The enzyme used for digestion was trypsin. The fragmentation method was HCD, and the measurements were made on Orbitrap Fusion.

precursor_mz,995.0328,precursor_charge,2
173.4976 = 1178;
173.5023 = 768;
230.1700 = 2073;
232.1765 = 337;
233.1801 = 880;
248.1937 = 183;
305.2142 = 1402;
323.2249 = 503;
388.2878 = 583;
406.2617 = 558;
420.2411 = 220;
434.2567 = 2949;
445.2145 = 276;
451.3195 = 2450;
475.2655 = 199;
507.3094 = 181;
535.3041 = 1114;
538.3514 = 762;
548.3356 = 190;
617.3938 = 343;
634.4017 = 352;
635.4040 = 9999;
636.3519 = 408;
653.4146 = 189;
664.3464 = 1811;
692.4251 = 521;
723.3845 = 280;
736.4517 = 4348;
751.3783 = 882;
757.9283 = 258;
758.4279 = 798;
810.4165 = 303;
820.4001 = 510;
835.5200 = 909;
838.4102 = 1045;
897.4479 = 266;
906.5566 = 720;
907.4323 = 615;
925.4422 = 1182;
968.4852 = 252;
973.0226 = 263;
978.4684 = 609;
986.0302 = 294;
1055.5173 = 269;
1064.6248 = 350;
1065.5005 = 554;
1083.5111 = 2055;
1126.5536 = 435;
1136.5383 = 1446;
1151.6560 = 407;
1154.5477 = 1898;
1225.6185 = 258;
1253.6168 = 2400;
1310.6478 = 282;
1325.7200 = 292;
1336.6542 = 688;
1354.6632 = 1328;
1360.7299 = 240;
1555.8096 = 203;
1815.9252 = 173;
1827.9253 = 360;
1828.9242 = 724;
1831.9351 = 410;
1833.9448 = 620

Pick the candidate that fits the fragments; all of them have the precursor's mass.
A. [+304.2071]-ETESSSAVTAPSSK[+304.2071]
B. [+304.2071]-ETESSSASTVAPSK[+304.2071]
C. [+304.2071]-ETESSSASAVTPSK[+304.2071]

Option C, [+304.2071]-ETESSSASAVTPSK[+304.2071]. For the b and y ions, the match counts are 12 for A, 16 for B and 20 for C.

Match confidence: 99%
Explained peaks:
  635.4040 y3
  736.4517 y4
  434.2567 b1
  451.3195 y1
  1253.6168 b10
  1083.5111 b8
  1154.5477 b9
  664.3464 b3
  1136.5383 b9-H2O
  305.2142 whole tag
  1354.6632 b11
  925.4422 b6
  535.3041 b2
  838.4102 b5
  835.5200 y5
  751.3783 b4
  538.3514 y2
  906.5566 y6
  1336.6542 b11-H2O
  907.4323 b6-H2O
  978.4684 b7-H2O
  406.2617 a1
  1065.5005 b8-H2O
  820.4001 b5-H2O
  1126.5536 a9
  636.3519 a3
  1151.6560 y9
  1064.6248 y8
  617.3938 y3-H2O
  810.4165 a5
  986.0302 p-H2O^2
  1325.7200 y11
  723.3845 a4
  1055.5173 a8
  897.4479 a6
  1225.6185 a10
  1555.8096 y13
  507.3094 a2